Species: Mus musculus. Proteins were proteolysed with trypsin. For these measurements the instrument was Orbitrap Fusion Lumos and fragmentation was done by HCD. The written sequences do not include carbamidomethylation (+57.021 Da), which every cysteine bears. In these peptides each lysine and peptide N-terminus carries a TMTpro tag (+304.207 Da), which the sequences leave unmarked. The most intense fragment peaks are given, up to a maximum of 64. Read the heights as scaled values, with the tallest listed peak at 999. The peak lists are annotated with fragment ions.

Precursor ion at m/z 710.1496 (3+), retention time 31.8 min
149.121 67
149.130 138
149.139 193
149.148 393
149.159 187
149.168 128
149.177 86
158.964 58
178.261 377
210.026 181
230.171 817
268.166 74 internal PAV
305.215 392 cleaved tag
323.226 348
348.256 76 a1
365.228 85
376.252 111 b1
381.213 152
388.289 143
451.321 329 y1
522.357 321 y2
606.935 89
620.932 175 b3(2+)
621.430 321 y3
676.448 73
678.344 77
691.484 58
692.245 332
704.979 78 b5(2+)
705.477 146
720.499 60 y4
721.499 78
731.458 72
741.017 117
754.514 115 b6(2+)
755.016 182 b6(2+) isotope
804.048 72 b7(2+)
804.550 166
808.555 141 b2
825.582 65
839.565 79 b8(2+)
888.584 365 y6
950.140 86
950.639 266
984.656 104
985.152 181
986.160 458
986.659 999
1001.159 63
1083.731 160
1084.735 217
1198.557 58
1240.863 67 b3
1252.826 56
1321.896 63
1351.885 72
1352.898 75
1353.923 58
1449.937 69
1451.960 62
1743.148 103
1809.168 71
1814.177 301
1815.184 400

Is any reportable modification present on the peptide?
Negative.

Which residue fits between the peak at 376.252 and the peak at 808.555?
A difference of 432.303 is observed; it matches lysine (K) with a TMTpro tag, residue mass 432.302.

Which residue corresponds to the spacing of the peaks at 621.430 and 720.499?
The residue mass of valine (V) is 99.068, which matches the gap of 99.069.

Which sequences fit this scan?
1. AKKPAVVAK (prob. 99%)

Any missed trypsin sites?
The chain stayed uncut after K2, which makes 1.

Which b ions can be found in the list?
b1, b2, b3, b5, b6, b7 and b8.

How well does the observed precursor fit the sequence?
The theoretical m/z is 710.1489, which gives an error of +0.9 ppm.